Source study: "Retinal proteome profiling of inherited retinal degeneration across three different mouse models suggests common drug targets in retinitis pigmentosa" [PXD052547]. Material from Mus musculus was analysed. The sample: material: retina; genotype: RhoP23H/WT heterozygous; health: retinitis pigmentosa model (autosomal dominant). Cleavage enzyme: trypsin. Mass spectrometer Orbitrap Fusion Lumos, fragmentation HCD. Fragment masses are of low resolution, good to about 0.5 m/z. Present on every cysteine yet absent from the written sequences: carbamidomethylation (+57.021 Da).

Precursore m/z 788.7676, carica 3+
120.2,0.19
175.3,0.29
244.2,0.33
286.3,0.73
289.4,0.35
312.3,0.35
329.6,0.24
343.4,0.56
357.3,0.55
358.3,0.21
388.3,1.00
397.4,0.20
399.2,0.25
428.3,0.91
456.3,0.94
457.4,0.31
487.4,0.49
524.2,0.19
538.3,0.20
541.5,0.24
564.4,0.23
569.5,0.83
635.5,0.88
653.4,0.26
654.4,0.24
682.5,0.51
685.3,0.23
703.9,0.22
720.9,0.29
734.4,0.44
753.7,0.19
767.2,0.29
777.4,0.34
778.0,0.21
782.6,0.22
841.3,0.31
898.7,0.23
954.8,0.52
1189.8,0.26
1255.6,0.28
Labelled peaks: y1 +R at 175.3, y2 +H at 312.3, y4 +LL at 538.3, y5 +D at 653.4, y11++ at 685.3, y13++ +GQ at 777.4, y15++ +GA at 841.3, y17++ +IL at 954.8, b3 +LGD at 286.3, b4 +A at 357.3, b5 +V at 456.3, b6 +I at 569.5, b7 +L at 682.5, a6 at 541.5, y10 or b13 at 1255.6, imm F at 120.2, b5 isotope at 457.4
Candidate: LGDAVILGAGQLFQAQQDLLHR picked at isotope +1 [90%]
Modified residues: none | Elemental formula: C105H171N31O31 | Calculated monoisotopic mass: 2362.2757 Da | Share of listed intensity explained: 46% | Bond coverage: 11 of 21 | Source protein: Nuclear pore complex protein Nup160 (Nup160, Q9Z0W3) | Position in protein: 710-731 | Order not shown by the fragments: L1-D3, G8-A9, G10-Q11, L12-Q17